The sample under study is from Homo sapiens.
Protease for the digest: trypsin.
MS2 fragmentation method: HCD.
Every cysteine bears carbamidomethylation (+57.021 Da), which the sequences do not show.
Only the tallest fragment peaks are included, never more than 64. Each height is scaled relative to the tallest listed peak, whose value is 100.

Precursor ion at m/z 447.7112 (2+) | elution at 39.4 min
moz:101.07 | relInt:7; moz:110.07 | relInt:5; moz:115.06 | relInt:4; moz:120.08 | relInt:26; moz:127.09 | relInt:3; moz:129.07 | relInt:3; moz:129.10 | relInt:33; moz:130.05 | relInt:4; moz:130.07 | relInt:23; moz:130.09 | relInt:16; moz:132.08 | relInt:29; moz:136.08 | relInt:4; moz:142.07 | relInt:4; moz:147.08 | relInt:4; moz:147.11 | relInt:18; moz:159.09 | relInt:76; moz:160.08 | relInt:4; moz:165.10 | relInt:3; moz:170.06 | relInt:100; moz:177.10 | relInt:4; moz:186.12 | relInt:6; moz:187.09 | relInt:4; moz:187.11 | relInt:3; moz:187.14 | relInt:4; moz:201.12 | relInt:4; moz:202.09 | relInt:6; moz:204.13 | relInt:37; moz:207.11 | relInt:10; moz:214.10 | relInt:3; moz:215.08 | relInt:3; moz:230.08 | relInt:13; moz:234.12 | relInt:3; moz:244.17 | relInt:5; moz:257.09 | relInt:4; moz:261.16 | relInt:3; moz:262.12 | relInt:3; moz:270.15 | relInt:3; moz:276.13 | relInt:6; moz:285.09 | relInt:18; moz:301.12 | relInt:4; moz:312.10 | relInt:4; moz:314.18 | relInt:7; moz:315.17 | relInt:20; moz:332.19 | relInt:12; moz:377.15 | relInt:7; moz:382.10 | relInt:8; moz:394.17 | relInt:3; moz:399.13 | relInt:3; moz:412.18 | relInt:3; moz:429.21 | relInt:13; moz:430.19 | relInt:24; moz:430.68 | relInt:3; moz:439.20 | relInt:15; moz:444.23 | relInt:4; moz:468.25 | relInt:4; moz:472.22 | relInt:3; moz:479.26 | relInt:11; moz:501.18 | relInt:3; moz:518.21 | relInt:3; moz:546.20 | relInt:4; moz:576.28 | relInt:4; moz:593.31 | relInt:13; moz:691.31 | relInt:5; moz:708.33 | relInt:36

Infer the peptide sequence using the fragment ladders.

The precursor ion at m/z 447.7112 carries charge 2+, so its neutral mass is 893.408 Da.

In the y series, reading runs from the C-terminus and begins at water plus a proton (19.018):
y1 147.11: +128.09 = K
y2 204.13: +57.02 = G
y3 332.19: +128.06 = Q
y4 479.26: +147.07 = F
y5 593.31: +114.05 = N
y6 708.33: +115.02 = D
From the last y ion to the intact peptide (MH+): 186.09 = W

So the match is WDNFQGK, and its mass works out to 893.403 Da.

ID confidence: 99%
Matched peaks:
147.11,y1
204.13,y2
332.19,y3
479.26,y4
593.31,y5
708.33,y6
129.10,y1-18
130.09,y1-17
186.12,y2-18
187.11,y2-17
314.18,y3-18
315.17,y3-17
576.28,y5-17
691.31,y6-17
399.13,b3-17
546.20,b4-17
439.20,prec-17^2+
230.08,int DN
234.12,int NF-28
262.12,int NF
276.13,int FQ
377.15,int DNF
101.07,Imm-Q
120.08,Imm-F
159.09,Imm-W